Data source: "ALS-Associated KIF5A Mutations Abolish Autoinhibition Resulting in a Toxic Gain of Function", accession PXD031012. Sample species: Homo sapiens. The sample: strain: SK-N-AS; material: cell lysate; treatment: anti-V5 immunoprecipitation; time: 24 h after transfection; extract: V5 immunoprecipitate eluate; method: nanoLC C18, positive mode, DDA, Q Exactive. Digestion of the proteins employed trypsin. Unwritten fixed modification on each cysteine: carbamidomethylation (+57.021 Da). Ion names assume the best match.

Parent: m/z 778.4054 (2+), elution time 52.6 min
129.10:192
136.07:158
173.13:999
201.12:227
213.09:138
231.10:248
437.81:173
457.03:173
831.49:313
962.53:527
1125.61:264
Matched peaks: [(831.49, "y7"), (962.53, "y8"), (1125.61, "y9"), (201.12, "b2"), (129.10, "y1-H2O"), (173.13, "a2"), (213.09, "int TE-H2O"), (231.10, "int TE"), (136.07, "imm(Y)")]
Proposed peptide: SLTEYMQSVELKK
Match confidence: 0.90
PTMs: none; Chemical formula: C68H114N16O23S; Theoretical neutral mass: 1554.7963 Da; Precursor mass error: -0.1 ppm; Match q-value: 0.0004; Protein: Kinesin heavy chain isoform 5A (KIF5A, Q12840); Position in protein: 642-654; Organism: Homo sapiens; Observed mass: 1554.796 Da